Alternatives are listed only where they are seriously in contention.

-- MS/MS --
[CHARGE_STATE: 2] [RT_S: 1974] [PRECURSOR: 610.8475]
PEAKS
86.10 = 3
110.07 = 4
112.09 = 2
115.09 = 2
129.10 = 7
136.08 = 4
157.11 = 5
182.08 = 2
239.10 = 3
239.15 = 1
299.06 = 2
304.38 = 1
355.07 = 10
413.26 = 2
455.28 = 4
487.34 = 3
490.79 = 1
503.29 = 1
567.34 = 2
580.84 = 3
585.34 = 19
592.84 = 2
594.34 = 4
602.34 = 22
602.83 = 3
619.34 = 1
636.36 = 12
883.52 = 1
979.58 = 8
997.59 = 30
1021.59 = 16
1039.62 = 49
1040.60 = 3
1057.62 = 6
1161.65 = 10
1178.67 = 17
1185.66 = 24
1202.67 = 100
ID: RLISDRAARY - strong, 90%
Mods: none
Molecular formula: C52H89N19O15
Calculated monoisotopic mass: 1219.6786 Da
Matched intensity: 31%
Bonds covered: 3 of 9
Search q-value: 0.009
Source protein: FERM domain-containing protein 6 (FRMD6, Q96NE9)
Measured neutral mass: 1219.680 Da
Identified fragments: {"182.08": "y1", "636.36": "y5", "585.34": "b5", "883.52": "b8", "1039.62": "b9", "619.34": "y5-NH3", "602.34": "precursor-NH3²⁺", "455.28": "int RAAR", "86.10": "imm. L/I", "112.09": "imm. R-NH3", "136.08": "imm. Y"}

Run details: The sample originates from Homo sapiens. The sample: extract: MHC class I immunoprecipitated peptides. The peptides were not produced by a protease digestion step. The spectra were recorded on orbitrap.